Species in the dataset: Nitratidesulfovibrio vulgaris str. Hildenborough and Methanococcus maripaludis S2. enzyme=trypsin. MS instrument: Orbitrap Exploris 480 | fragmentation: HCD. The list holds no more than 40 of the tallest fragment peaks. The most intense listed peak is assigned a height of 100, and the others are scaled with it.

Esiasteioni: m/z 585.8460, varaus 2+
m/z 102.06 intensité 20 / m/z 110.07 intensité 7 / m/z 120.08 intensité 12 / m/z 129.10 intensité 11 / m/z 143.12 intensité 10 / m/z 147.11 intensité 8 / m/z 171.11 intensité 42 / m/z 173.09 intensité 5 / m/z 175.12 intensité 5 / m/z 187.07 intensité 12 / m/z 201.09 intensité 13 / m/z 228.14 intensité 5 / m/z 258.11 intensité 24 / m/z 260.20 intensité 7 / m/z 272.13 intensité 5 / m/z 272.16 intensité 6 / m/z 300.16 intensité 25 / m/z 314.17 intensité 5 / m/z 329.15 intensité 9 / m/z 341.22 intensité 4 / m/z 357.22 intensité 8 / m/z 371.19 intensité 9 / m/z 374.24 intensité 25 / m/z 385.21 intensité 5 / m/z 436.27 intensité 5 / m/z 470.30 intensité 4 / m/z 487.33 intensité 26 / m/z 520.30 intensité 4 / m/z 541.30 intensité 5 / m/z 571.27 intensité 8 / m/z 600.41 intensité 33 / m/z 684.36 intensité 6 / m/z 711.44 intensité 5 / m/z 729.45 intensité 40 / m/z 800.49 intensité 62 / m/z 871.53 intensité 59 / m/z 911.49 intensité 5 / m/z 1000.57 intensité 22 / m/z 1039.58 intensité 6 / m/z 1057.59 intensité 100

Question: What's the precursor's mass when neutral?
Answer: Applying (m/z − 1.00728) × 2 yields 1169.677 Da.

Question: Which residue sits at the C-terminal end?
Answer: K, lysine.

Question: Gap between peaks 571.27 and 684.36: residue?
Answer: The residue mass of leucine or isoleucine (L/I) is 113.08, which matches the gap of 113.09.

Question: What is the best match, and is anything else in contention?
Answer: IGEAAELLNLK
Est. probability: 0.99
Close rivals: none

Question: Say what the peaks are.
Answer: 147.11 -> y1+, 260.20 -> y2+, 374.24 -> y3+, 487.33 -> y4+, 600.41 -> y5+, 729.45 -> y6+, 800.49 -> y7+, 871.53 -> y8+, 436.27 -> y8++, 1000.57 -> y9+, 1057.59 -> y10+, 171.11 -> b2+, 300.16 -> b3+, 371.19 -> b4+, 571.27 -> b6+, 684.36 -> b7+, 911.49 -> b9+, 129.10 -> y1-H2O+, 357.22 -> y3-NH3+, 470.30 -> y4-NH3+, 711.44 -> y6-H2O+, 1039.58 -> y10-H2O+, 520.30 -> y10-H2O++, 143.12 -> a2+, 272.16 -> a3+, 173.09 -> EA-CO internal, 187.07 -> GE internal, 201.09 -> EA internal, 228.14 -> LN internal, 258.11 -> GEA internal, 272.13 -> EAA internal, 314.17 -> AEL internal, 329.15 -> GEAA internal, 341.22 -> LLN internal, 385.21 -> AAEL internal, 102.06 -> immonium E

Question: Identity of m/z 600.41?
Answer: m/z 600.41, ion y5+, the last 5 residues (LLNLK), charge 1+.

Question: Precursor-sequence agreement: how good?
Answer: From the calculated m/z, 585.8401, an error of +10.1 ppm follows.

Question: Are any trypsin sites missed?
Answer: No.